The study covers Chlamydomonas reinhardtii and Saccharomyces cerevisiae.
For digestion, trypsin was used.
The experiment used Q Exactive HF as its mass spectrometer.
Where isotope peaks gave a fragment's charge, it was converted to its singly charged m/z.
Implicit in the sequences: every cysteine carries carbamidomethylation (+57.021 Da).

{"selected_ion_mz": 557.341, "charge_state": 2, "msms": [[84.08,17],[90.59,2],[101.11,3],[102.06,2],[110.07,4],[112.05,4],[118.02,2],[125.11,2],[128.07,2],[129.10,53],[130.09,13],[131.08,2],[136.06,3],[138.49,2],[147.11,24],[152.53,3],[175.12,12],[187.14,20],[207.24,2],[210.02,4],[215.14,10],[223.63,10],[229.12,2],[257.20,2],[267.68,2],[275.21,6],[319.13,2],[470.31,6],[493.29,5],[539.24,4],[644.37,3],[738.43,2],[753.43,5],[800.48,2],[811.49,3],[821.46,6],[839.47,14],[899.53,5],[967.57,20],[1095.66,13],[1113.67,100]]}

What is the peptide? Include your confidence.
TLVRPNGTKK
Reliability: 99%

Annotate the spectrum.
1113.67 precursor, 129.10 y1-H2O, 147.11 y1, 187.14 a2, 967.57 b9, 84.08 immonium K-NH3, 839.47 b8, 130.09 y1-NH3, 215.14 b2, 275.21 y2, 470.31 b4, 821.46 b8-H2O, 101.11 immonium K, 644.37 y6, 800.48 y7, 738.43 b7, 257.20 y2-H2O